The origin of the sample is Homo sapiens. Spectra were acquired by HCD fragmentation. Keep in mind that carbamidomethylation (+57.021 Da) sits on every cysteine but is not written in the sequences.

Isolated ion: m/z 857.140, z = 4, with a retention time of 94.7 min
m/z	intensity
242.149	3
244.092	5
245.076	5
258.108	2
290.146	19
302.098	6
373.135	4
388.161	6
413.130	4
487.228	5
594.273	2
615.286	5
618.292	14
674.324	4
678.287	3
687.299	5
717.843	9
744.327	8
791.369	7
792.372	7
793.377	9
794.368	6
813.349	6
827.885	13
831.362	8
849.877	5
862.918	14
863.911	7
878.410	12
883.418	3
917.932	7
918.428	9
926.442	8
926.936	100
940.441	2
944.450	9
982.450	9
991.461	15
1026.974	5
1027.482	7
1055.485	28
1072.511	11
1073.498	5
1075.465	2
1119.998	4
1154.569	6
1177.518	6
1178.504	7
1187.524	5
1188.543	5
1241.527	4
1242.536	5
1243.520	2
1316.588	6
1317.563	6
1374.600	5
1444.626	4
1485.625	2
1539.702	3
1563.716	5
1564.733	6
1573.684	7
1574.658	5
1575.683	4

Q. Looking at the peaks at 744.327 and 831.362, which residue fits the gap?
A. The spacing of 87.035 matches serine (S), whose residue mass is 87.032.

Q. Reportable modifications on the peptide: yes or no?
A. No, none to report.

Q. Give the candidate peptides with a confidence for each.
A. SYHVQESLQDEGAEPTGYSAELSSEGIRDDR
Chance of being right: 0.99

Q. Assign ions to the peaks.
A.
mz,ion
242.149,int. LQ
244.092,int. QD
245.076,int. DE
258.108,int. QE
290.146,y2
302.098,int. DEG
373.135,int. QDE
388.161,b3
487.228,b4
594.273,b10++
615.286,b5
618.292,y17+++
674.324,y12++
687.299,b12++
717.843,y13++
744.327,b6
813.349,b7-H2O
827.885,y15++
831.362,b7
878.410,y16++
917.932,y17-H2O++
918.428,y17-NH3++
926.442,b8-H2O
926.936,y17++
944.450,b8
982.450,y18-H2O++
991.461,y18++
1026.974,y19++
1027.482,y19++ isotope
1055.485,y20++
1072.511,b9
1075.465,b20++
1119.998,y21++
1177.518,y22++
1187.524,b10
1444.626,b13
1573.684,b14